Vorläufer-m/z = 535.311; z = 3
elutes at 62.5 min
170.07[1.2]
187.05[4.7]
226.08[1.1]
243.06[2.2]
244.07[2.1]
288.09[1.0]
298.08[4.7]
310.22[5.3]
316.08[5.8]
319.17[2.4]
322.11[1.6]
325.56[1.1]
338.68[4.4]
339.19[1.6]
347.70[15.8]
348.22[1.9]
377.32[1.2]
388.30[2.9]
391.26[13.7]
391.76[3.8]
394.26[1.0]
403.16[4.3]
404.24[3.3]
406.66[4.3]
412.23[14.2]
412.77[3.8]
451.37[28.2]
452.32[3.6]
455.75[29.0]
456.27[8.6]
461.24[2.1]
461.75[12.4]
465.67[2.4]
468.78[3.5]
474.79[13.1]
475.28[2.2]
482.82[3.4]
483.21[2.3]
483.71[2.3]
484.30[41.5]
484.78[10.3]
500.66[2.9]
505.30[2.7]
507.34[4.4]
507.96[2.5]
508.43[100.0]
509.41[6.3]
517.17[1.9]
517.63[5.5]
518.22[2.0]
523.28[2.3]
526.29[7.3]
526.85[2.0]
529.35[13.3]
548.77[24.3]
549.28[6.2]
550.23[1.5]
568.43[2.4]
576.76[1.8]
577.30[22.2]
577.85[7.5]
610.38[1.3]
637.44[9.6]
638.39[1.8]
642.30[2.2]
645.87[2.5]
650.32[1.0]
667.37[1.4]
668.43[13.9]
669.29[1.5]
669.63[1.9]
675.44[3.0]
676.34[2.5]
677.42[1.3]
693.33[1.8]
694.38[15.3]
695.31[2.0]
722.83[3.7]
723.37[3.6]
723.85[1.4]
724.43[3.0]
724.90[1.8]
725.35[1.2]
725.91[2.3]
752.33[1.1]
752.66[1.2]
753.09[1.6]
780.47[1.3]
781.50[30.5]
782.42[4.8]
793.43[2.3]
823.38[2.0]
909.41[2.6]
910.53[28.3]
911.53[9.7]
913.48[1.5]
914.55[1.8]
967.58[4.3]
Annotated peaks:
347.70: y(4)++
391.26: b(4)++
412.23: y(5)++
451.37: y(1)+
452.32: y(1)+ 13C
455.75: b(5)++
468.78: y(6)++
484.30: b(6)++
505.30: b(2)+
508.43: y(2)+
509.41: y(2)+ 13C
529.35: precursor-H2O+++
548.77: b(7)++
577.30: b(8)++
637.44: y(3)+
638.39: y(3)+ 13C
668.43: b(3)+
669.29: b(3)+ 13C
694.38: y(4)+
695.31: y(4)+ 13C
781.50: b(4)+
782.42: b(4)+ 13C
823.38: y(5)+
910.53: b(5)+
911.53: b(5)+ 13C
967.58: b(6)+
Putative IDs:
1. [TMTpro]-VTYIEGEGK[TMTpro] (prob. 99%)
Chemical formula: C60[13C]14H120N12[15N]4O22 | Calculated monoisotopic mass: 1602.9114 Da | Bonds covered: 7 of 8 | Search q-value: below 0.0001 | Protein match: Dihydrolipoyl dehydrogenase (KY5_2165, A0A291Q6R6) | Protein positions: 111-119

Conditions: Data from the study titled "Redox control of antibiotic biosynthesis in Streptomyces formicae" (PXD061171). organism=Streptomyces formicae. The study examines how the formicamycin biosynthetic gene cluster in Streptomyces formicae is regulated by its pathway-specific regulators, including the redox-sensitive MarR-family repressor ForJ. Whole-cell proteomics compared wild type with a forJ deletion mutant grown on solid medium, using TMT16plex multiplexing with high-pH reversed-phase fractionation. Sample details: material: whole-cell biomass; medium: SFM agar; time: 5 days growth. Enzymatic digestion was performed using trypsin. Mass spectrometer Orbitrap Eclipse, fragmentation CID. The fragment scans are low resolution (about ±0.5 m/z).